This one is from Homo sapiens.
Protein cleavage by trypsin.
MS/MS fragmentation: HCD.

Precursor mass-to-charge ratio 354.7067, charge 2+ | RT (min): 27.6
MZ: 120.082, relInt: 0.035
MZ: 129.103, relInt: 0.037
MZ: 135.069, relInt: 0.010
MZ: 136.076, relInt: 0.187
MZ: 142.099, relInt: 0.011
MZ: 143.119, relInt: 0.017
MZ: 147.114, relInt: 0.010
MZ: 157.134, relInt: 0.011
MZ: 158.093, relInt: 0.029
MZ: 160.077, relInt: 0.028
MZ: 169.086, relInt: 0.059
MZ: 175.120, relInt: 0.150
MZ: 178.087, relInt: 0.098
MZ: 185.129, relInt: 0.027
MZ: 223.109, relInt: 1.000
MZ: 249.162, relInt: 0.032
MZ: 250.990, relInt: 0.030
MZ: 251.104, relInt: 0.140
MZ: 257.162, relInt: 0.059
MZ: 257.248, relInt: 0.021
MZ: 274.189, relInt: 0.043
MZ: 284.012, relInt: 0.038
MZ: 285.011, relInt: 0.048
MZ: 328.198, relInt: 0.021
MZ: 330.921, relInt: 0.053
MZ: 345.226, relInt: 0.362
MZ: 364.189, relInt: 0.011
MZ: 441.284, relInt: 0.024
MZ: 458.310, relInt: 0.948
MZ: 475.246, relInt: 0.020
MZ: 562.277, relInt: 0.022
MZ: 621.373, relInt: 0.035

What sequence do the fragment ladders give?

The precursor at m/z 354.7067, charge 2+, has a neutral mass of 707.399 Da.

y ladder from the C-terminus, baseline water + proton = 19.018:
y1 175.120: +156.102 = R
y2 274.189: +99.069 = V
y3 345.226: +71.037 = A
y4 458.310: +113.084 = L/I
y5 621.373: +163.063 = Y
Mass difference, last y ion to MH+: 87.03 = S

Reading from the N-terminal end, the b series starts at a proton (1.007):
b2 251.104: +250.097 = perhaps S + Y (order unknown)
b3 364.189: +113.085 = L/I
MH+ - H2O - last b ion: 326.21 = an unread stretch

Answer: the peptide is SYLAVR, with calculated mass 707.397 Da. Telling L from I takes more than these masses.

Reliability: 0.99
Marked peaks: {"a2": 223.109, "y4": 458.310, "y3": 345.226, "immonium Y": 136.076, "y1": 175.120, "b2": 251.104, "y2-NH3": 257.162, "y2": 274.189, "y5": 621.373, "y1-NH3": 158.093, "int LA": 185.129, "y4-NH3": 441.284, "y3-NH3": 328.198, "b3": 364.189, "int LA-CO": 157.134}